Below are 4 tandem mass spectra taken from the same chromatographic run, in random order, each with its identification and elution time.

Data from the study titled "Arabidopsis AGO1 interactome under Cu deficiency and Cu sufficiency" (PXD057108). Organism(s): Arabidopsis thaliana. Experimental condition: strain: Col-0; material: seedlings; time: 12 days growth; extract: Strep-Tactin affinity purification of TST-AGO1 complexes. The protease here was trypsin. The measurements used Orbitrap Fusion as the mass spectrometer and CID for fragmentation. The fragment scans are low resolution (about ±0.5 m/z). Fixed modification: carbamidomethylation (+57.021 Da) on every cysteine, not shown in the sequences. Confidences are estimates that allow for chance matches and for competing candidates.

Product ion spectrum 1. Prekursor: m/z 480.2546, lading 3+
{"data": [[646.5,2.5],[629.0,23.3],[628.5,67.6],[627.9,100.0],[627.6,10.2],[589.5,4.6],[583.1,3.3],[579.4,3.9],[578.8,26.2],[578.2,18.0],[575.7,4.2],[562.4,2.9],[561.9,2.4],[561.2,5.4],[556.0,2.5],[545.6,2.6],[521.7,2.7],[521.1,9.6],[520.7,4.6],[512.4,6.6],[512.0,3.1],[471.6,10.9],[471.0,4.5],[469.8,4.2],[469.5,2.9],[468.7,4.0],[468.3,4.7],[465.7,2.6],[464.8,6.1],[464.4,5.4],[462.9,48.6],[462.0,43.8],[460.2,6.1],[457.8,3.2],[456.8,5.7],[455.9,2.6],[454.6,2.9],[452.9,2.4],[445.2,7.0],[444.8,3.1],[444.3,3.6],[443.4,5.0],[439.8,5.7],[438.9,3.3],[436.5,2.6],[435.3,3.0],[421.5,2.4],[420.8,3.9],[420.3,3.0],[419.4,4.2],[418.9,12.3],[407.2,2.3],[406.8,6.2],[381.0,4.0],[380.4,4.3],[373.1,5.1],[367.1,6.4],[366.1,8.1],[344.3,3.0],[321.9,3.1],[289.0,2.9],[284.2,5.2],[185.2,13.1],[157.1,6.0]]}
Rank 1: ALVDLDGRYFGGR
Conf.: 0.99
Labelled peaks: 185.2 b2+ | 418.9 y11+++ | 512.4 b5+ | 521.1 y9++ | 578.2 y10++ | 627.9 y11++
Retention time: 49.4 min

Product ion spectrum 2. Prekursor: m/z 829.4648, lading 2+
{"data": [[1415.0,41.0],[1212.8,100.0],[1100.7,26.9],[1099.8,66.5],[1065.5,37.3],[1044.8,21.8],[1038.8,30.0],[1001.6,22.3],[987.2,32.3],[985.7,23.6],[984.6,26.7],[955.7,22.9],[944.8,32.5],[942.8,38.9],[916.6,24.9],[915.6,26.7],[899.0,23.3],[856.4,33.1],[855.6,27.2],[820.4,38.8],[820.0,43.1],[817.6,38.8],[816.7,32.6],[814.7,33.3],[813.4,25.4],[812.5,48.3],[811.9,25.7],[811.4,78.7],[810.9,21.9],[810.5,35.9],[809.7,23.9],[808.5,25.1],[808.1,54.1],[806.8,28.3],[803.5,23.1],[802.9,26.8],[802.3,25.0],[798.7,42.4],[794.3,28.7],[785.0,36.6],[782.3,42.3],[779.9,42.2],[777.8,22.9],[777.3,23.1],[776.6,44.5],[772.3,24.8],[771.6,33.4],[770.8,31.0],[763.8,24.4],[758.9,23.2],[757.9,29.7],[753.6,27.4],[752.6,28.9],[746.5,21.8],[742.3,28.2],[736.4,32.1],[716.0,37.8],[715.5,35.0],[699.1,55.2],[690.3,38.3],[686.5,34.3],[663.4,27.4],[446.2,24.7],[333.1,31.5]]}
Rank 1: FNAILDELKIEQPK
Conf.: 0.99
Labelled peaks: 333.1 b3+ | 446.2 b4+ | 699.1 y12++ | 803.5 b7+ | 820.4 p-H2O++ | 855.6 y7+ | 984.6 y8+ | 1044.8 b9+ | 1099.8 y9+ | 1100.7 y9+ iso1 | 1212.8 y10+ | 1415.0 b12+
Retention time: 55.0 min

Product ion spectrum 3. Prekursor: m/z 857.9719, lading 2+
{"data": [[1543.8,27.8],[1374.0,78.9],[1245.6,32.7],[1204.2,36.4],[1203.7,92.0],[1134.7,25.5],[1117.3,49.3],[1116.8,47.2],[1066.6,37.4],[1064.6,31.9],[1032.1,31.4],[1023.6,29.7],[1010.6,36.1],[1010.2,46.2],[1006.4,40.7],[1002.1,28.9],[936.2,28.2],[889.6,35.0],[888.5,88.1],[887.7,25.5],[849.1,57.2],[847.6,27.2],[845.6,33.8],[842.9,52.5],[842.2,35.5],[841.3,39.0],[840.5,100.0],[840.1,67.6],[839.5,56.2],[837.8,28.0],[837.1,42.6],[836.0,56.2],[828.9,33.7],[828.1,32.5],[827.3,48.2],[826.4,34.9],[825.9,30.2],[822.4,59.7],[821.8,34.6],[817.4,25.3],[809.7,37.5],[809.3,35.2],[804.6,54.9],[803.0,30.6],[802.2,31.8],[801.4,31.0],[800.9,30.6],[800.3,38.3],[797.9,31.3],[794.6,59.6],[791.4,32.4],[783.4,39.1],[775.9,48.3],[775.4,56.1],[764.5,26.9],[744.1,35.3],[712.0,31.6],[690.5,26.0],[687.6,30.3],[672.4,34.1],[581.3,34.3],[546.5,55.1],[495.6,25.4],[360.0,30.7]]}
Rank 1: NGGLGLSDIITQIQASK
Conf.: 0.99
Labelled peaks: 546.5 y5+ | 581.3 b7-H2O+ | 687.6 y13++ | 744.1 y14++ | 775.4 y7+ | 827.3 b9+ | 849.1 p-H2O++ | 888.5 y8+ | 889.6 y8+ iso1 | 1023.6 b11-H2O+ | 1116.8 y10+ | 1203.7 y11+ | 1374.0 y13+ | 1543.8 y15+
Retention time: 66.8 min

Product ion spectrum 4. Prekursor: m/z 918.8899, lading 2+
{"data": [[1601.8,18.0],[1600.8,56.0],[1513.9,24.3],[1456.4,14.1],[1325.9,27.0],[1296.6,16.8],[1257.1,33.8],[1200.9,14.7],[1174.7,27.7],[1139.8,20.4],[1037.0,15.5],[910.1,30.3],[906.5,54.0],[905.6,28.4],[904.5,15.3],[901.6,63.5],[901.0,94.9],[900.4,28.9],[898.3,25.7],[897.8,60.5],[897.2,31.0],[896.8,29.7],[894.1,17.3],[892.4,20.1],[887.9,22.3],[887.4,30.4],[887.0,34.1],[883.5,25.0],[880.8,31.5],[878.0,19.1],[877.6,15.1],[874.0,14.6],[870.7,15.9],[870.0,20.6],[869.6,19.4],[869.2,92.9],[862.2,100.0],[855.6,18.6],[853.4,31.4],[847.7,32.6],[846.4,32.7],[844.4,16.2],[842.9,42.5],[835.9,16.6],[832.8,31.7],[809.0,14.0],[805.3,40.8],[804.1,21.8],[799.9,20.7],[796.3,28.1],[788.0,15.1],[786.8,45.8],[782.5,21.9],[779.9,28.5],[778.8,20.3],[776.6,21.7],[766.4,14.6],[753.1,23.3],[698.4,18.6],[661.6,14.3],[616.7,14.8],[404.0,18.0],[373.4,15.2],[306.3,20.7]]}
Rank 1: VHSGMGETDM[Oxidation]LQNDMR
Conf.: 0.99
Labelled peaks: 306.3 y2+ or b3-H2O+ | 698.4 b7+ | 766.4 b14++ | 776.6 y6+ | 869.2 y15++ | 910.1 p-H2O++ | 1174.7 b11+ | 1456.4 y12+ | 1600.8 y14+ | 1601.8 y14+ iso1
Retention time: 32.8 min